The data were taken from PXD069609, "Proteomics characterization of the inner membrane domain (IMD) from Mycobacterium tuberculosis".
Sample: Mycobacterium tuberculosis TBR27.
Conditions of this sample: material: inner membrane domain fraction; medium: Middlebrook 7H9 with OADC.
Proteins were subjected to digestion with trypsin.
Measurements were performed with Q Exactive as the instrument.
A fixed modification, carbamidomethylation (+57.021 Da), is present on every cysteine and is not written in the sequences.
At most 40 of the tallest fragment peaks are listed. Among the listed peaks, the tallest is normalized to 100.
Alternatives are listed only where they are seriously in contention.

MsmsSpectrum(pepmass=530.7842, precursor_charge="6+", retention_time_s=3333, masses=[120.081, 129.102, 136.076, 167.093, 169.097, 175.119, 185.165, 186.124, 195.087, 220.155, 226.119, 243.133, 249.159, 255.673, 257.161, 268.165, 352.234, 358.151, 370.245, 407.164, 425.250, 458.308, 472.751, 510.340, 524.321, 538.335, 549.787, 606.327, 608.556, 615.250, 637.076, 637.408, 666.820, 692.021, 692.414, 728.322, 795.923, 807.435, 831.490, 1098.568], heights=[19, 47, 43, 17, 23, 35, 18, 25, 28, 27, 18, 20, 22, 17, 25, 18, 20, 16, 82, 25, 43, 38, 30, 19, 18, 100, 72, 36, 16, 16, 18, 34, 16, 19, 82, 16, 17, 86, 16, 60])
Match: AGKIPAVLYGHGAEPQHLELPGHDYAAVLR (probable)
Formula: C145H223N41O40
Monoisotopic mass: 3178.6676 Da
Error: -1.9 ppm
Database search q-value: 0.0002
Protein match: Large ribosomal subunit protein bL25 (rplY, P9WHB5)
Species: Mycobacterium tuberculosis
Residues whose order the peaks leave open: A1-K3, P5-A6, L8-Q16, H17-E19, P21-G22, Y25-A26, A27-L29
Peak annotations:
- b3-H2O²⁺, 120.081
- Y immonium, 136.076
- internal GH-CO, 167.093
- internal PA, 169.097
- y1, 175.119
- internal GK, 186.124
- internal GH, 195.087
- internal PQ, 226.119
- internal LE, 243.133
- b3, 257.161
- internal PAV, 268.165
- b4-H2O, 352.234
- internal YGH, 358.151
- b4, 370.245
- internal PGHD, 407.164
- y4, 458.308
- y8²⁺, 472.751
- a6, 510.340
- b6, 538.335
- y10²⁺, 549.787
- y11²⁺, 606.327
- b7, 637.408
- y6, 692.414
- y14²⁺, 795.923
- y7, 807.435
- y10, 1098.568